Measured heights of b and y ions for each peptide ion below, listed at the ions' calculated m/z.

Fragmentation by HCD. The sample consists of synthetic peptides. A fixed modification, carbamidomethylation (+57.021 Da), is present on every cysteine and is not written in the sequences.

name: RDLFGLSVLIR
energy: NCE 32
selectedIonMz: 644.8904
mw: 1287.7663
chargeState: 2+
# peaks
175.119 999 = y1;
272.135 350 = b2;
288.203 30 = y2;
385.219 30 = b3;
395.216 40 = b7^2;
444.751 30 = b8^2;
500.355 30 = y4;
532.288 20 = b4;
587.388 70 = y5;
700.472 30 = y6;
702.393 70 = b6;
757.493 180 = y7;
789.425 160 = b7;
888.494 420 = b8;
904.561 160 = y8;
1001.578 470 = b9;
1017.646 300 = y9;
1114.662 380 = b10;
1132.672 280 = y10
$$$$

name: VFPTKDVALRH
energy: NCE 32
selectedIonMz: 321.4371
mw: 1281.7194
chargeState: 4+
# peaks
156.077 699 = y1;
213.135 30 = y3^2;
247.144 40 = b2;
248.653 30 = y4^2;
298.187 40 = y5^2;
312.178 220 = y2;
346.201 40 = y9^3;
419.748 130 = y7^2;
425.262 450 = y3;
470.272 100 = y8^2;
496.299 769 = y4;
518.799 40 = y9^2;
573.340 529 = b5;
595.367 509 = y5;
710.394 999 = y6;
838.489 150 = y7;
939.537 120 = y8
$$$$

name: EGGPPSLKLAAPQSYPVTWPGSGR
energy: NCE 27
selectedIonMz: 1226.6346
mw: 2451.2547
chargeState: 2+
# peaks
175.119 48 = y1;
232.140 48 = y2;
473.247 698 = y5;
638.314 222 = b7;
659.326 174 = y6;
760.374 174 = y7;
766.409 111 = b8;
879.493 285 = b9;
907.981 48 = y17^2;
950.531 317 = b10;
956.495 412 = y9;
1021.568 634 = b11;
1105.092 95 = y21^2;
1119.558 95 = y10;
1133.603 95 = y22^2;
1162.113 190 = y23^2;
1206.590 79 = y11;
1431.702 999 = y13;
1496.774 79 = b15;
1502.739 317 = y14;
1573.776 285 = y15;
1686.860 190 = y16;
1793.943 48 = b18;
1814.955 63 = y17;
1980.023 79 = b19
$$$$